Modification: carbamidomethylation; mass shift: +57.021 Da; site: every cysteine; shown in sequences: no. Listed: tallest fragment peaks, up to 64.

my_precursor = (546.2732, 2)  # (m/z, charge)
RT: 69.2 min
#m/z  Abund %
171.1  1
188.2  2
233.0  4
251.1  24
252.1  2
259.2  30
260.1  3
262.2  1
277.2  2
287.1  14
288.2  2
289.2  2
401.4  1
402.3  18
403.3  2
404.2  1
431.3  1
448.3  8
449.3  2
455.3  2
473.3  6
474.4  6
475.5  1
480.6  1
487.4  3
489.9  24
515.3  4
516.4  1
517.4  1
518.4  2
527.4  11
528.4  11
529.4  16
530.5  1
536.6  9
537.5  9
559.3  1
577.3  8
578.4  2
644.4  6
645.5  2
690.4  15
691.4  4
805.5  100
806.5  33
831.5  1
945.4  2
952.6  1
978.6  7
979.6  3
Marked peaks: 262.2 (y2), 448.3 (y3), 577.3 (y4), 289.2 (y4++), 690.4 (y5), 805.5 (y6), 287.1 (b2), 402.3 (b3), 515.3 (b4), 644.4 (b5), 259.2 (a2), 487.4 (a4), 537.5 (precursor-H2O++), 403.3 (b3 M+1), 449.3 (y3 M+1), 516.4 (b4 M+1), 578.4 (y4 M+1), 645.5 (b5 M+1), 691.4 (y5 M+1), 806.5 (y6 M+1)
Suggested sequence: (+26)-IFDLEWDK, tentative, 60%
Observed mass: 1090.532 Da

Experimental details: Species: Bacillus subtilis subsp. subtilis str. 168. The sample: strain: 168 trp+; material: cells (intracellular proteins); extract: Lys-C digest; method: LTQ Orbitrap Elite, CID. Note that fragmentation was by CID. MS2 resolution: low (0.5 m/z tolerance).